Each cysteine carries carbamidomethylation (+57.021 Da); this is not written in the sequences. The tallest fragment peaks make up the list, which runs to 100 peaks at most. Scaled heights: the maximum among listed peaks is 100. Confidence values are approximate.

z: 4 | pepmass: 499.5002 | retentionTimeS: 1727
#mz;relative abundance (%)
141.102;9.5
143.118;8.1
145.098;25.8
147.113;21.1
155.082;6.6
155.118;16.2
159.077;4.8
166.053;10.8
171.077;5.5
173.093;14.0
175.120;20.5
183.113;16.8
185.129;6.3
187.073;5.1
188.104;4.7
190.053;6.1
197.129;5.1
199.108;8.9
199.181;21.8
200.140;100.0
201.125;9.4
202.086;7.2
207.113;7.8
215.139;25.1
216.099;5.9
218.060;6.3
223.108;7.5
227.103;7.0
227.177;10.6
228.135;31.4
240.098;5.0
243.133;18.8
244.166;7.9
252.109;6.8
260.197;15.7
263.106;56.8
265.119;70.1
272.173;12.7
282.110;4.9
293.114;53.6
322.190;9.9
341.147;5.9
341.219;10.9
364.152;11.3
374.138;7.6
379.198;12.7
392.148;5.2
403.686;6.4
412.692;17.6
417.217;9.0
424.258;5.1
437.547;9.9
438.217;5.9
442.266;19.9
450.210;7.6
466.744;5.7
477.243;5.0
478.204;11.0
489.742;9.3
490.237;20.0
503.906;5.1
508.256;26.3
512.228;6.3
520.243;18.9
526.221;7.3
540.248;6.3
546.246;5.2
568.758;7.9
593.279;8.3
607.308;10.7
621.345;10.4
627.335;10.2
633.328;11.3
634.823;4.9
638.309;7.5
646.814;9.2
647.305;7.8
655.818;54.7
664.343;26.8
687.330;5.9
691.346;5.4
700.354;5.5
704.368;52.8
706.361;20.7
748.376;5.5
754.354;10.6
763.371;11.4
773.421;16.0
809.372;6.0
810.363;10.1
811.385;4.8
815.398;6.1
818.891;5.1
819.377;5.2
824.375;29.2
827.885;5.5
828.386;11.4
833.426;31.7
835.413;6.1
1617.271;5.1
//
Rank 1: NILENTPENHPDHSHLK 99%
Mods: none | Precursor error: +5.6 ppm | Cleavages seen: 8 of 16 | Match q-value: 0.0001 | Taxon: Mus musculus | Residues whose order the peaks leave open: N1-I2, N5-T6, P7-H10, P11-D12, H13-H15
Explained peaks: 147.113 is y1; 200.140 is a2; 228.135 is b2; 260.197 is y2; 341.147 is internal PEN; 341.219 is b3; 417.217 is y7²⁺; 437.547 is y11³⁺; 478.204 is internal PENH; 621.345 is y5; 646.814 is y11-H2O²⁺; 647.305 is y11-NH3²⁺; 655.818 is y11²⁺; 754.354 is y13-H2O²⁺; 763.371 is y13²⁺; 819.377 is y14-NH3²⁺; 827.885 is y14²⁺; 833.426 is y7

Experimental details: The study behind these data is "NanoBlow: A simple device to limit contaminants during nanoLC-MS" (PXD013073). Sampled organism(s): Mus musculus. Recorded for this sample: material: brain tryptic digest; dose: 100 ng peptide injected. Proteins were cut into peptides with trypsin. Fragmentation by HCD; spectra measured on Q Exactive.